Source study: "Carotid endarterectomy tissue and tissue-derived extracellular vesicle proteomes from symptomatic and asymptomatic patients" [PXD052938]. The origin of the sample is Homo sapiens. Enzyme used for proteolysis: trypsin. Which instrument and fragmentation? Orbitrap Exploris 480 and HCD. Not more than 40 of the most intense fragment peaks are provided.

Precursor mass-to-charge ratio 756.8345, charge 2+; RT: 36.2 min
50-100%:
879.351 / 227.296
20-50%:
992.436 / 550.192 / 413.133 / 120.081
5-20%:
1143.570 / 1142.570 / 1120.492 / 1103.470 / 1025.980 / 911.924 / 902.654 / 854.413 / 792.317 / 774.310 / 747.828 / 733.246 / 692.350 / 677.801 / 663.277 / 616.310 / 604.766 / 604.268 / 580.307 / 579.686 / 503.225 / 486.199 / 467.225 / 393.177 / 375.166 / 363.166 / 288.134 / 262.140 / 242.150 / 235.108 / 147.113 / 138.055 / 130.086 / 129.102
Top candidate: GTFSQLSELHC[Trioxidation]DK
ID confidence: high
Modified residues: trioxidation on C11
Molecular formula: C62H97N17O25S
Calculated monoisotopic mass: 1511.6562 Da
Error: -1.2 ppm
Bond coverage: 11 of 12
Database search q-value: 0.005
From protein: Hemoglobin subunit delta (HBD, P02042)
Organism: Homo sapiens
Neutral mass: 1511.654 Da
Residues the ladder does not order: G1-T2
Interpreted peaks: 879.351 [y7+], 550.192 [y4+], 120.081 [F immonium], 992.436 [y8+], 413.133 [y3+], 663.277 [y5+], 147.113 [y1+], 288.134 [b3-H2O+], 792.317 [y6+], 242.150 [internal QL], 262.140 [y2+], 375.166 [b4-H2O+], 130.086 [y1-NH3+], 503.225 [b5-H2O+], 129.102 [y1-H2O+], 604.766 [y10++ isotope], 393.177 [b4+], 747.828 [precursor-H2O++], 604.268 [y10++], 1103.470 [y9-NH3+], 774.310 [y6-H2O+], 235.108 [internal FS], 616.310 [b6-H2O+], 677.801 [y11++], 363.166 [internal FSQ], 467.225 [internal SELH], 1120.492 [y9+]